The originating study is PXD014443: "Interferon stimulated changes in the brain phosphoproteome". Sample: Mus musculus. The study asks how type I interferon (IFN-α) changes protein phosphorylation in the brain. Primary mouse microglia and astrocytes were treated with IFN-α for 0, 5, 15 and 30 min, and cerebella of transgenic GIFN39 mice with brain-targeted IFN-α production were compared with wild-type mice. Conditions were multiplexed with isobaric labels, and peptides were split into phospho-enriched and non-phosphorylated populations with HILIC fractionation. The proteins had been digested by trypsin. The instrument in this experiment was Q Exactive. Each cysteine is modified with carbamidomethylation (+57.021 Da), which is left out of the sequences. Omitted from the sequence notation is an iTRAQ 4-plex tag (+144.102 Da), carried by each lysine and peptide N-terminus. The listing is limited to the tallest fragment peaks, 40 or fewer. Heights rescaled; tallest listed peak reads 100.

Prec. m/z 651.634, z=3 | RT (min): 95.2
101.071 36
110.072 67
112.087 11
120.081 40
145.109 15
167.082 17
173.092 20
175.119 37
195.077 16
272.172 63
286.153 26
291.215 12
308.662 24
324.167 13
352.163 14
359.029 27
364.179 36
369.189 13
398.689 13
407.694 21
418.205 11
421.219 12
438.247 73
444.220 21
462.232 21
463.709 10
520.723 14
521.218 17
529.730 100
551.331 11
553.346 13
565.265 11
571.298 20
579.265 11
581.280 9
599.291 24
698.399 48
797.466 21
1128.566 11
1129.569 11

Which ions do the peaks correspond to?
175.119	y1
272.172	y2
398.689	y6++
462.232	b3
599.291	b4
364.179	b5++
407.694	b6++
529.730	b8++
579.265	b9++
438.247	y4-H3PO4
551.331	y5-H3PO4
698.399	y6-H3PO4
797.466	y7-H3PO4
1128.566	y10-H3PO4
444.220	b3-H2O
581.280	b4-H2O
520.723	b8-H2O++
521.218	b8-NH3++
571.298	a4
101.071	imm Q
110.072	imm H
112.087	imm R-NH3
120.081	imm F
145.109	intact tag
1129.569	y10-H3PO4 13C

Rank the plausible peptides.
{"ESTHQSEDVFLPS(ph)PR": 0.99}